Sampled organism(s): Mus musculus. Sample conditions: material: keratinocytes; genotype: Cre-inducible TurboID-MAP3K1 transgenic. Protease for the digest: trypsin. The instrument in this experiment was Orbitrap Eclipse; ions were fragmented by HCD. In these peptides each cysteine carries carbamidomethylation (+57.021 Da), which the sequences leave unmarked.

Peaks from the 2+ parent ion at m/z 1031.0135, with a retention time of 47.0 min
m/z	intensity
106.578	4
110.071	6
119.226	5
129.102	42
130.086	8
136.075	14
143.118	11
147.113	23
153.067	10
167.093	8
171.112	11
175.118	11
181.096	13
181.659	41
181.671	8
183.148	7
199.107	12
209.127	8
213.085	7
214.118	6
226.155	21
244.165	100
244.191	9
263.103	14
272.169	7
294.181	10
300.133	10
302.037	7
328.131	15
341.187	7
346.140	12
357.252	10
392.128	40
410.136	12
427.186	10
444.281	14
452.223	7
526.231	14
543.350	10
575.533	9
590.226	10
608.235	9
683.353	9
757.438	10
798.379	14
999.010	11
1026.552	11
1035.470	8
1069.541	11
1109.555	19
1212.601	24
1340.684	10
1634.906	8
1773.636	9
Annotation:
m/z 147.11: y1 +K
m/z 244.17: y2 +P
m/z 357.25: y3 +L
m/z 444.28: y4 +S
m/z 543.35: y5 +V
m/z 757.44: y7 +VD
m/z 1026.55: y10 +GPD
m/z 1212.60: y12 +GE
m/z 1340.68: y13 +K
m/z 263.10: b2 +[Formyl]-FS
m/z 410.14: b3 +M[Oxidation]
m/z 608.24: b5 +PT
m/z 1035.47: b9
m/z 129.10: y1-H2O
m/z 130.09: y1-NH3
m/z 226.16: y2-H2O
m/z 346.14: b3-CH4SO
m/z 392.13: b3-H2O
m/z 590.23: b5-H2O
m/z 999.01: parent-CH4SO++
m/z 171.11: int(PT-CO)
m/z 181.10: int(PT-H2O)
m/z 199.11: int(PT)
m/z 213.09: int(PD)
m/z 427.19: int(PDVD)
Possible identities:
* [Formyl]-FSM[Oxidation]PTLKGEGPDVDVSLPK 75%
* FS[Formyl]M[Oxidation]PTLKGEGPDVDVSLPK 10%
Protein: AHNAK nucleoprotein (Ahnak, E9Q616) | Protein positions: 1133-1151 | Taxon: Mus musculus | Measured neutral mass: 2060.012 Da